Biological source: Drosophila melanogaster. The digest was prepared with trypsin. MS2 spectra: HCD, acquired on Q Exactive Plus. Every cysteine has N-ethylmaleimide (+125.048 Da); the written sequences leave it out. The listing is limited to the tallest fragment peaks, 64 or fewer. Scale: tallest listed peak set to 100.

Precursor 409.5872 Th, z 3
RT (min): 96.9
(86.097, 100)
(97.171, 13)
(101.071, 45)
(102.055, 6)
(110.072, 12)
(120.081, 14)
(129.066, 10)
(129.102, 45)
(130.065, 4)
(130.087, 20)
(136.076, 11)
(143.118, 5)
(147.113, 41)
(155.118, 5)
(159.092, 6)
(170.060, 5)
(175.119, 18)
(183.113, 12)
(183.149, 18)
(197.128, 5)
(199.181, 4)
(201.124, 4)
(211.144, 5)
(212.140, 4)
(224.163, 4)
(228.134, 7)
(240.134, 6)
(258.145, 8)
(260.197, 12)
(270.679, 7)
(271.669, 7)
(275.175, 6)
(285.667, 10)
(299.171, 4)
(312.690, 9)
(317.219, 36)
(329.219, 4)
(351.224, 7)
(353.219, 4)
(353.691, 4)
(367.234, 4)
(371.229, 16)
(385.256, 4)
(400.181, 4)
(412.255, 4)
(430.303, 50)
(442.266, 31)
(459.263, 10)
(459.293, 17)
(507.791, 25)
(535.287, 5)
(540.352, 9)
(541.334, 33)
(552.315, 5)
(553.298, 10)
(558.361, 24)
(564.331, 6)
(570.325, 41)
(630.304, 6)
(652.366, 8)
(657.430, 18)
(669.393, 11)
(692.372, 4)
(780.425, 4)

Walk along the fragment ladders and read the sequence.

The precursor appears at m/z 409.5872 with charge 3+; its neutral mass is 1225.740 Da.

In the y series, reading runs from the C-terminus and begins at water plus a proton (19.018):
y1 147.113: +128.095 = K
y2 260.197: +113.084 = L/I
y3 317.219: +57.022 = G
y4 430.303: +113.084 = L/I
y5 558.361: +128.058 = Q
y6 657.430: +99.069 = V
Interval from the last y ion to the full peptide (MH+): 569.32 = residues not identified by this step

From a start of one proton (1.007), the b ions read from the N-terminal end:
b2 258.145: +257.138 = maybe E + K, or R + T; order not shown
b3 371.229: +113.084 = L/I
b4 442.266: +71.037 = A
b5 570.325: +128.059 = Q
b6 669.393: +99.068 = V

So far the sequence reads <257.138>LAQVQLGLK, with masses in place of the unread parts. L is written for L/I.

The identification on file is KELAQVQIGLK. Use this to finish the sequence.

KE weighs 257.138, for the gap of 257.138.
Total: 1225.739 Da calculated, 1225.740 Da from the precursor.

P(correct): 99%
Ion assignments: imm(L/I) (86.10), y4+ (430.30), imm(Q) (101.07), y1-H2O+ (129.10), y1+ (147.11), b5+ (570.33), y3+ (317.22), y5-NH3+ (541.33), b4+ (442.27), y5+ (558.36), y1-NH3+ (130.09), y6+ (657.43), b3+ (371.23), y2+ (260.20), b6+ (669.39), b5-NH3+ (553.30), b5++ (285.67), b2+ (258.15), b6-NH3+ (652.37), int(QV) (228.13), imm(E) (102.06), b2-H2O+ (240.13), b5-H2O+ (552.32), int(LAQV) (412.26), b3-H2O+ (353.22), y6++ (329.22), b7-NH3+ (780.43), int(AQV) (299.17)